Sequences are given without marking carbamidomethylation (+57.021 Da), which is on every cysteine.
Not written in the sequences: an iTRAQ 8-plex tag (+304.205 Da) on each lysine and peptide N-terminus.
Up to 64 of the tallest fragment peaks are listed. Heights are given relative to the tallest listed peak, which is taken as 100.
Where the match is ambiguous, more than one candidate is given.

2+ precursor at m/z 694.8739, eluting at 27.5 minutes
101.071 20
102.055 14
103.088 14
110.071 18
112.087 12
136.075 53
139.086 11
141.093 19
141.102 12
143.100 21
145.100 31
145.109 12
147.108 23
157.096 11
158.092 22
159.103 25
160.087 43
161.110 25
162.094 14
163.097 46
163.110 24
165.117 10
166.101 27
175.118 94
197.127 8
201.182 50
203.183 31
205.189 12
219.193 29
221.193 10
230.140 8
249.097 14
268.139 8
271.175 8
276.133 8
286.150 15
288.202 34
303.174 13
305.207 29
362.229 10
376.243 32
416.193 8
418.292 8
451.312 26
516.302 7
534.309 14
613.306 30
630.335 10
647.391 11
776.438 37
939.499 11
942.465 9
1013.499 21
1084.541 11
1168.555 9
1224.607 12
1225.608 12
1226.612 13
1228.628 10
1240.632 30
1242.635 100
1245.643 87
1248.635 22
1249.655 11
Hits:
  AASIEYFQR, probability 0.99
Molecular formula: C56[13C]7H97N16[15N]O18 | Monoisotopic mass: 1387.7403 Da | Precursor error: -5.1 ppm | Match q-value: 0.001 | Species: Microcystis aeruginosa | Residues whose order the peaks leave open: none
What each peak is: 175.118: y1; 303.174: y2; 613.306: y4; 942.465: y7; 1013.499: y8; 376.243: b1; 534.309: b3; 647.391: b4; 776.438: b5; 939.499: b6; 158.092: y1-NH3; 286.150: y2-NH3; 516.302: b3-H2O; 101.071: immonium Q; 102.055: immonium E; 112.087: immonium R-NH3; 136.075: immonium Y; 305.207: cleaved tag

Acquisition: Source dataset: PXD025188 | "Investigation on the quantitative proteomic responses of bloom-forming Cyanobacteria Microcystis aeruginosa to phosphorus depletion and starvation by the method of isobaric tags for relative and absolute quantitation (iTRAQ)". Species sampled: Microcystis aeruginosa. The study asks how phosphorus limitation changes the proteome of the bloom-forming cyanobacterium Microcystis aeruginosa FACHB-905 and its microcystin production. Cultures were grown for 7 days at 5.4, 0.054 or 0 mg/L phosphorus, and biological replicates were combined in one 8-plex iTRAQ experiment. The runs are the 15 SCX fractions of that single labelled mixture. Conditions of this sample: strain: FACHB-905; material: cells; medium: BG-11 with varied phosphorus; time: 7 days; mixed conditions: phosphorus 5.4 mg/L (2 replicates), 0.054 mg/L (3 replicates), 0 mg/L (3 replicates); fraction: SCX fraction 10. Protease used: trypsin. Data were collected with HCD fragmentation on Q Exactive HF.